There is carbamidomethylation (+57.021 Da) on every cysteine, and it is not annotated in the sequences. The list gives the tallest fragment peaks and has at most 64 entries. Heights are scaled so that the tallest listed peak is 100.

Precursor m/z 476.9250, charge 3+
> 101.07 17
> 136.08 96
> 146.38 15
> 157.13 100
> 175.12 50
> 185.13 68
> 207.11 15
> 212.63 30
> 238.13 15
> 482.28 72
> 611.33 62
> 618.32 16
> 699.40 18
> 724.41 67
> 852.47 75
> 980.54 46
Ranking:
1. IAYTQGALEGLHR: secure, 99%
Chemical formula: C63H101N19O19; Theoretical neutral mass: 1427.7521 Da; Explained intensity: 86%; Backbone bonds with an ion: 7 of 12; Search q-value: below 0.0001; Precursor neutral mass: 1427.753 Da; Stretches of unproven order: I1-A2, Y3-T4, G6-A7, G10-H12
Fragment assignments: 101.07 imm(Q), 136.08 imm(Y), 157.13 a2, 175.12 y1, 185.13 b2, 482.28 y4, 611.33 y5, 724.41 y6, 852.47 y8, 980.54 y9

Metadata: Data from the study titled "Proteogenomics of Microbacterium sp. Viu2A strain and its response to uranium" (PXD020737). The sample was obtained from Microbacterium sp. Sample details: strain: Viu2A. Digestion enzyme: trypsin. Recorded on Q Exactive HF.